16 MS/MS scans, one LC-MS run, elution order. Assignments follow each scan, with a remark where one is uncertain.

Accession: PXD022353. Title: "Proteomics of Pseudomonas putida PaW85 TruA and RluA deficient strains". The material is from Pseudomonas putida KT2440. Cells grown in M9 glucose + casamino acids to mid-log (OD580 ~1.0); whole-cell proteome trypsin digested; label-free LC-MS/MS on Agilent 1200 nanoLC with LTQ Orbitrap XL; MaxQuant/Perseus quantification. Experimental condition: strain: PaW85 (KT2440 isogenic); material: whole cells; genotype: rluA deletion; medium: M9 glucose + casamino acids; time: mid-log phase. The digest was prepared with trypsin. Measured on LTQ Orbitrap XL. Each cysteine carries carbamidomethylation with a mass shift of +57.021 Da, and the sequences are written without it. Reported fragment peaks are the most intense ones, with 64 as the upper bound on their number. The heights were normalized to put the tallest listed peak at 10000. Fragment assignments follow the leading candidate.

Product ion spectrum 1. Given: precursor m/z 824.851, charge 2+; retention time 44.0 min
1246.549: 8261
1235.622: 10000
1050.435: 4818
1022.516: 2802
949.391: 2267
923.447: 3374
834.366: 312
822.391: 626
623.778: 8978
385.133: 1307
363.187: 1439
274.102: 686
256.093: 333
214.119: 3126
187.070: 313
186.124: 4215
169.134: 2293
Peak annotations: {"y7": 834.366, "y8 +D": 949.391, "y9 +T": 1050.435, "y11 +PV": 1246.549, "y11 2+": 623.778, "b2 +GE": 187.070, "b3 +S": 274.102, "b3-H2O": 256.093, "b4-H2O": 385.133}
Suggested sequence: GESEPVTDNETEEGR
Confidence: very likely, 90%
Elemental formula: C64H101N19O32
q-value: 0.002
Source protein: OmpA family protein (PP_1122, Q88NT2)
Protein's organism: Pseudomonas putida
Observed mass: 1647.687 Da

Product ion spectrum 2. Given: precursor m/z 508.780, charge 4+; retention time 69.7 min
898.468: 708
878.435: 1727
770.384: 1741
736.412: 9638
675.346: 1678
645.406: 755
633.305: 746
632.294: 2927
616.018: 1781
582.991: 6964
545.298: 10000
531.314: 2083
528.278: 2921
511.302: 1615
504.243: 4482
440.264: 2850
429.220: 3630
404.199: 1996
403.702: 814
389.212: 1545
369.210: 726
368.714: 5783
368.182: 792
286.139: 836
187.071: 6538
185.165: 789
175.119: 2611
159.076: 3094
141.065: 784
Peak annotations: {"y1 +R": 175.119, "y4 +PAP": 440.264, "y5 +A": 511.302, "y7 +PQ": 736.412, "y7 2+": 368.714, "y15 3+": 545.298, "y16 3+ +I": 582.991, "y17 3+ +V": 616.018, "b2 +GE": 187.071, "b3 +V": 286.139, "a2": 159.076}
Suggested sequence: GEVIGGRQEELKPQAPAPR
Confidence: very likely, 90%
Elemental formula: C87H146N28O28
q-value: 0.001
Source protein: Small ribosomal subunit protein uS3 (rpsC, Q88QM9)
Protein's organism: Pseudomonas putida
Observed mass: 2031.091 Da
Looks chimeric with: LREEFSQQDVDR (3+, m/z 507.92): y3 389.212, y4 504.243, b4 528.278, b5 675.346

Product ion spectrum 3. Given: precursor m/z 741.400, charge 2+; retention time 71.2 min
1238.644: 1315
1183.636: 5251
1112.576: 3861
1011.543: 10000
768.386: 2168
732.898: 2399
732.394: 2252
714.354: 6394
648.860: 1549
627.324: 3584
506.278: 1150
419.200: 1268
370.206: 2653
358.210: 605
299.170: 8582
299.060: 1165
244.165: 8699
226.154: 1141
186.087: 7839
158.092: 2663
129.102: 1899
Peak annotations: {"y2 +PK": 244.165, "y3 +N": 358.210, "y9": 1011.543, "y9 2+": 506.278, "y10 +T": 1112.576, "y11 +A": 1183.636, "y12 2+ +L": 648.860, "b2 +NA": 186.087, "b3 +L": 299.170, "b4 +A": 370.206, "b12": 1238.644, "y1-H2O": 129.102, "y2-H2O": 226.154, "y7-H2O": 768.386, "a2": 158.092, "p-H2O 2+": 732.394, "p-NH3 2+": 732.898}
Suggested sequence: NALATPKDIAENPK
Confidence: very likely, 90%
Elemental formula: C64H108N18O22
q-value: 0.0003
Source protein: NLPA lipoprotein (plpB, Q88CL5)
Protein's organism: Pseudomonas putida
Observed mass: 1480.785 Da

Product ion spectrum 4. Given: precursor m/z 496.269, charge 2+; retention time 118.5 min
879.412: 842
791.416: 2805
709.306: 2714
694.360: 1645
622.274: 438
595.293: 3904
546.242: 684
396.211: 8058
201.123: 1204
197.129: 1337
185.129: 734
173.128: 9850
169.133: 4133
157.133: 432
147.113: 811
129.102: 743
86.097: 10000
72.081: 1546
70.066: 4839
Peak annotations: {"y1 +K": 147.113, "y5": 595.293, "y6 +V": 694.360, "y7 +P": 791.416, "y7 2+": 396.211, "b2 +SI": 201.123, "y1-H2O": 129.102, "a2": 173.128, "int PV-CO": 169.133, "int PV": 197.129, "int PVSMM": 546.242, "imm. P": 70.066, "imm. V": 72.081, "imm. L/I": 86.097}
Suggested sequence: SIPVSMMVK
Confidence: near certain, 99%
Elemental formula: C43H78N10O12S2
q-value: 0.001
Source protein: enoyl-CoA hydratase (PP_2217, Q88KS2)
Protein's organism: Pseudomonas putida
Observed mass: 990.523 Da

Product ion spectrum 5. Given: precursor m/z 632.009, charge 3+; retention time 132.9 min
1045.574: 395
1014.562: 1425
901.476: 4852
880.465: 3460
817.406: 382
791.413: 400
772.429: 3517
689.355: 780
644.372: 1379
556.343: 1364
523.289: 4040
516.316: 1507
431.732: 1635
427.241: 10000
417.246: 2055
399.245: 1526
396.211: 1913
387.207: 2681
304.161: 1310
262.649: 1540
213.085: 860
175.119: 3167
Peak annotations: {"y1 +R": 175.119, "y2 +E": 304.161, "y3 +L": 417.246, "y4 +V": 516.316, "y5 +Q": 644.372, "y6 +Q": 772.429, "y7 +E": 901.476, "y8 +L": 1014.562, "b5": 427.241, "b6 2+ +P": 262.649, "b10": 880.465, "b9-H2O": 791.413, "b9-H2O 2+": 396.211, "b10-H2O 2+": 431.732, "a5": 399.245}
Suggested sequence: RGGGVPPTSALEQQVLER
Confidence: near certain, 99%
Elemental formula: C80H136N26O27
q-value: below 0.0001
Source protein: Chaperone SurA (surA, Q88QT4)
Protein's organism: Pseudomonas putida
Observed mass: 1893.005 Da

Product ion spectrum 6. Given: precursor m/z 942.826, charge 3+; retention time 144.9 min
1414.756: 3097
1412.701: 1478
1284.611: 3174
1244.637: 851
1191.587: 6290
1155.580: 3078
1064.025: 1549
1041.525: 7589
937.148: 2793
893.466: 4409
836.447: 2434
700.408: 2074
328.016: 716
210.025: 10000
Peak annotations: {"y6": 700.408, "y9 +PED": 1041.525, "y10 +N": 1155.580, "y11 +E": 1284.611, "y12 +K": 1412.701, "b11": 1244.637, "b13 +VA": 1414.756, "b15 2+ +KE": 836.447, "b16 2+ +N": 893.466, "b19 2+ +PED": 1064.025, "p-NH3 3+": 937.148}
Suggested sequence: TRVEINTTLSEVAKENPEDQGLQVR
Confidence: very likely, 90%
Elemental formula: C118H200N36O44
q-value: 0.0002
Source protein: Response regulator/TPR domain protein (PP_0768, Q88PT0)
Protein's organism: Pseudomonas putida
Observed mass: 2825.456 Da

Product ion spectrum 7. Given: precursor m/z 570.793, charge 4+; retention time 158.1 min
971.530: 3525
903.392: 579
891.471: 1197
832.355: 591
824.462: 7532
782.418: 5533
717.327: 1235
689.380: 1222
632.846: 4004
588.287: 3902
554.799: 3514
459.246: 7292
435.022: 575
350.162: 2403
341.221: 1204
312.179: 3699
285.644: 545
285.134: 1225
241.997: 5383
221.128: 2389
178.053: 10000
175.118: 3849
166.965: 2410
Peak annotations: {"y1 +R": 175.118, "y2 +H": 312.179, "y3 +F": 459.246, "y4 +E": 588.287, "y5 +E": 717.327, "y6 +D": 832.355, "y7 +A": 903.392, "b8": 824.462, "b9 +F": 971.530, "b10 2+ +H": 554.799, "b12 2+ +VG": 632.846, "b13 2+ +L": 689.380, "b15 2+ +AD": 782.418, "y4-H2O 2+": 285.644, "y5-H2O 2+": 350.162, "int FH": 285.134, "int VGLA": 341.221}
Suggested sequence: TARPLGLDFHVGLADEEFHR
Confidence: near certain, 99%
Elemental formula: C102H154N30O30
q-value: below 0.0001
Source protein: Carboxylesterase (estC, Q88NS7)
Protein's organism: Pseudomonas putida
Observed mass: 2279.143 Da

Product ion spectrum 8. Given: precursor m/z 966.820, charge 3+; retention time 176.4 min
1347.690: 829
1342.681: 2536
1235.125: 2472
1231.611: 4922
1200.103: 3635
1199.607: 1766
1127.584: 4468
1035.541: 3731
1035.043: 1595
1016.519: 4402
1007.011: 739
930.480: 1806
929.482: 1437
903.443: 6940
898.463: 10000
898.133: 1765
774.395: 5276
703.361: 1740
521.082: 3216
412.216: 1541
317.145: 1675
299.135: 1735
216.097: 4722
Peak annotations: {"y6": 703.361, "y7 +A": 774.395, "y8 +E": 903.443, "y9 +L": 1016.519, "y11 +SQ": 1231.611, "y18 2+": 1035.043, "y21 2+ +AEE": 1199.607, "y22 2+ +A": 1235.125, "b2 +SQ": 216.097, "b3 +T": 317.145, "b3-H2O": 299.135, "b4-H2O": 412.216, "y18 2+ isotope": 1035.541, "y21 2+ isotope": 1200.103}
Suggested sequence: SQTLAAEEPEKLEQLSQLEAAQDELK
Confidence: very likely, 90%
Elemental formula: C123H204N32O48
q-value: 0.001
Source protein: Chromosome partitioning protein ParA (PP_0693, Q88Q05)
Protein's organism: Pseudomonas putida
Observed mass: 2897.438 Da

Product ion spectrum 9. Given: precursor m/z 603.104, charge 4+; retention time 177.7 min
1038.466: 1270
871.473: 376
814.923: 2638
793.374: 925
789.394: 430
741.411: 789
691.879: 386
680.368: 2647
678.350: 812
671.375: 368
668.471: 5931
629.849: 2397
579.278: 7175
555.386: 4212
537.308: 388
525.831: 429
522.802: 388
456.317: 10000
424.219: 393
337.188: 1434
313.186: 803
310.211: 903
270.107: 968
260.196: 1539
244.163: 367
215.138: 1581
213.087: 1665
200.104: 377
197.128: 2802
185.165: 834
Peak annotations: {"y2 +IK": 260.196, "y4 +PV": 456.317, "y5 +V": 555.386, "y6 +L": 668.471, "y10 2+": 525.831, "b9 2+": 522.802, "b11 2+ +VD": 629.849, "b12 2+ +T": 680.368, "b15 2+ +PDG": 814.923, "b16 2+ +L": 871.473, "int VP": 197.128, "int PD": 213.087, "int PDG": 270.107, "int LVP": 310.211}
Suggested sequence: KKYVHIGFAVDTPDGLLVPVIK
Confidence: very likely, 90%
Elemental formula: C115H185N27O29
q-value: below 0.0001
Source protein: Acetyltransferase component of pyruvate dehydrogenase complex (aceF, Q88QZ6)
Protein's organism: Pseudomonas putida
Observed mass: 2408.387 Da

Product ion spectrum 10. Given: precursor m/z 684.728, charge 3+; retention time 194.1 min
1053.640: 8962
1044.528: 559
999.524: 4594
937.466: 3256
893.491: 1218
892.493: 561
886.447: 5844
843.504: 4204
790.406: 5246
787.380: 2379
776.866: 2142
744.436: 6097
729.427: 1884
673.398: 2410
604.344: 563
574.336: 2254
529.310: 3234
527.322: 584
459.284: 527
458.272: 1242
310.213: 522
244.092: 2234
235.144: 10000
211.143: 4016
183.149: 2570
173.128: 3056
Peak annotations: {"y5": 574.336, "y6 +V": 673.398, "y7 +A": 744.436, "y8 +V": 843.504, "y10 +PL": 1053.640, "y10 2+": 527.322, "b8": 787.380, "b9 +V": 886.447, "b10 +I": 999.524, "b2-NH3": 211.143, "int VIP": 310.213}
Suggested sequence: KVACGAAEVIPLVAVTNLAR
Confidence: very likely, 90%
Elemental formula: C90H158N26O26S
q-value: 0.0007
Source protein: 23S rRNA (guanosine-2'-O-)-methyltransferase RlmB (rlmB, Q88DE7)
Protein's organism: Pseudomonas putida
Observed mass: 2051.162 Da
Looks chimeric with: NEMGGKVDLVIYSLASPVR (3+, m/z 683.37): b2 244.092, y4 458.272, y5 529.310, y7 729.427, y8 892.493

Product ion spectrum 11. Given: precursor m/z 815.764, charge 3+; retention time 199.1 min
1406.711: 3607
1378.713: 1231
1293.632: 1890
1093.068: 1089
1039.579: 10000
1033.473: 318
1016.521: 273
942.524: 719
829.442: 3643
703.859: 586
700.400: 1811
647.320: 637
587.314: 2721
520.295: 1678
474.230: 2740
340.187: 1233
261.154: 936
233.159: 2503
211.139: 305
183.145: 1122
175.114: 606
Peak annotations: {"y4": 474.230, "y5 +L": 587.314, "y6 +I": 700.400, "y7 +E": 829.442, "y8 +I": 942.524, "y9 +P": 1039.579, "y9 2+": 520.295, "y18 2+": 1093.068, "b8": 1016.521, "b10 +YN": 1293.632, "b10 2+": 647.320, "b11 +L": 1406.711, "b11 2+": 703.859, "a11": 1378.713, "int PIE": 340.187}
Suggested sequence: FIDQVREQYNLPIEILSPDR
Confidence: toss-up, 45%
Competing matches: FIDQVREQYNLPIELLSPDR (toss-up, 45%)
Leucine and isoleucine cannot be told apart here.
Observed mass: 2444.270 Da

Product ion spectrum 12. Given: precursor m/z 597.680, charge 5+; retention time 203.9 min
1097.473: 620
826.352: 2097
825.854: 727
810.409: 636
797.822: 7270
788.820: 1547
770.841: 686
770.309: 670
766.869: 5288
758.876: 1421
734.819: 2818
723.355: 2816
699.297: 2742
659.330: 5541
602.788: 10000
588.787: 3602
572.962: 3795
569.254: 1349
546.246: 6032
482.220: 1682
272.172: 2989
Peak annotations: {"y4": 482.220, "y9 2+": 569.254, "y11 2+ +ME": 699.297, "y12 2+ +A": 734.819, "b10 2+": 546.246, "b11 2+ +I": 602.788, "b12 2+ +I": 659.330, "b13 2+ +Q": 723.355, "b14 2+ +A": 758.876, "y14-NH3 2+": 825.854}
Suggested sequence: GPADHDVRDQIIQAAMEHFAHYGYDK
Confidence: very likely, 90%
Elemental formula: C131H190N38O41S
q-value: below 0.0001
Source protein: Transcriptional regulator, tetR family (PP_3300, Q88HQ3)
Protein's organism: Pseudomonas putida
Observed mass: 2983.364 Da

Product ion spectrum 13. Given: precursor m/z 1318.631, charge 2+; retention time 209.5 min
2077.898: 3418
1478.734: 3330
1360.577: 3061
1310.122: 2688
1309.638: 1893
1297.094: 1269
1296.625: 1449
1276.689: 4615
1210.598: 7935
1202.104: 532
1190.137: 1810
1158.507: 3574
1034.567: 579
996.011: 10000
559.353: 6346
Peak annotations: {"y5": 559.353, "y10": 1034.567, "y12 +LE": 1276.689, "y14 +SD": 1478.734, "y19 2+": 996.011, "y22 2+ +QWD": 1210.598, "b10": 1158.507, "b12 +SD": 1360.577, "b19": 2077.898, "y22-NH3 2+": 1202.104, "p-H2O 2+": 1309.638, "p-NH3 2+": 1310.122}
Suggested sequence: TDQWDAGRLDSDLEGVGFDTLAVR
Confidence: very likely, 90%
Elemental formula: C113H174N32O41
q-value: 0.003
Source protein: O-succinylhomoserine sulfhydrylase (metZ, Q88LD4)
Protein's organism: Pseudomonas putida
Observed mass: 2635.247 Da

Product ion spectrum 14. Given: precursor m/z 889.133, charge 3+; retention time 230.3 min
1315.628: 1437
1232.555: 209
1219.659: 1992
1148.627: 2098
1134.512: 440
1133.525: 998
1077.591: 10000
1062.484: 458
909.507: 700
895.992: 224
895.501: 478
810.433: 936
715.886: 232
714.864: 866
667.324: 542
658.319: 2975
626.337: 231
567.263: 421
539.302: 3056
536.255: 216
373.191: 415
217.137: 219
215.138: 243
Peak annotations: {"y7": 810.433, "y8 +V": 909.507, "y10 +PA": 1077.591, "y10 2+": 539.302, "y11 +A": 1148.627, "y12 +A": 1219.659, "y18 2+": 895.501, "b3 +IMQ": 373.191, "b6 +GPV": 626.337, "b10": 1062.484, "b11 +A": 1133.525, "b13-H2O": 1315.628, "a2": 217.137, "int TL": 215.138}
Suggested sequence: IMQGPVSYADAVTLAAPAVANLYTTK
Confidence: very likely, 90%
Elemental formula: C120H193N29O37S
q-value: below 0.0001
Source protein: Quality control serine endoprotease DegS (degS, Q88NB1)
Protein's organism: Pseudomonas putida
Observed mass: 2664.377 Da

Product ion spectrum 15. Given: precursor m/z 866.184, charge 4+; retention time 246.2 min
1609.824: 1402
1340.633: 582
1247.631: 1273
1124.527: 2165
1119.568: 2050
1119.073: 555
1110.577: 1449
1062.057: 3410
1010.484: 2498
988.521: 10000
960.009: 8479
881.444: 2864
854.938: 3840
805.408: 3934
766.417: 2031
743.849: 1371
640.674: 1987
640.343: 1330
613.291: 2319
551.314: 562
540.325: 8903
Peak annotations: {"y5": 551.314, "y10": 1110.577, "y11 +H": 1247.631, "y14 +SFQ": 1609.824, "y14 2+": 805.408, "y15 2+ +V": 854.938, "y17 2+ +PL": 960.009, "y17 3+": 640.343, "y18 2+ +G": 988.521, "y19 2+ +F": 1062.057, "y20 2+ +N": 1119.073, "b5": 540.325, "b7 +PE": 766.417, "b8 +D": 881.444, "b9 +E": 1010.484, "b10 +N": 1124.527, "b11 2+ +T": 613.291, "b13 2+ +NF": 743.849, "y17 3+ isotope": 640.674}
Suggested sequence: IRVGNPEDENTNFGPLVSFQHMESVLGYIAK
Confidence: very likely, 90%
Elemental formula: C154H237N41O48S
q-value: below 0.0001
Source protein: Betaine aldehyde dehydrogenase (betB, Q88CW7)
Protein's organism: Pseudomonas putida
Observed mass: 3460.707 Da

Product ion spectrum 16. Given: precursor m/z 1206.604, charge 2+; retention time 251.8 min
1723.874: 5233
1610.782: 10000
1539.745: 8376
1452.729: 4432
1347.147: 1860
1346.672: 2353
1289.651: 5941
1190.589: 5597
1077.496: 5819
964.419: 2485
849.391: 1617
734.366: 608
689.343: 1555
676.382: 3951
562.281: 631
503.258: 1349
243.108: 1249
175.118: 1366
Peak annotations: {"y5": 562.281, "y7 +TA": 734.366, "y8 +D": 849.391, "y9 +D": 964.419, "y10 +L": 1077.496, "y11 +L": 1190.589, "y12 +V": 1289.651, "y13 +Y": 1452.729, "y14 +S": 1539.745, "y15 +A": 1610.782, "y16 +L": 1723.874, "b4": 503.258, "b5 +W": 689.343, "int NQ": 243.108}
Suggested sequence: FLNQWLASYVLLDDTASQEAK
Confidence: near certain, 99%
Elemental formula: C110H166N26O35
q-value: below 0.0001
Source protein: Uricase/urate oxidase (puuD, Q88IA0)
Protein's organism: Pseudomonas putida
Observed mass: 2411.193 Da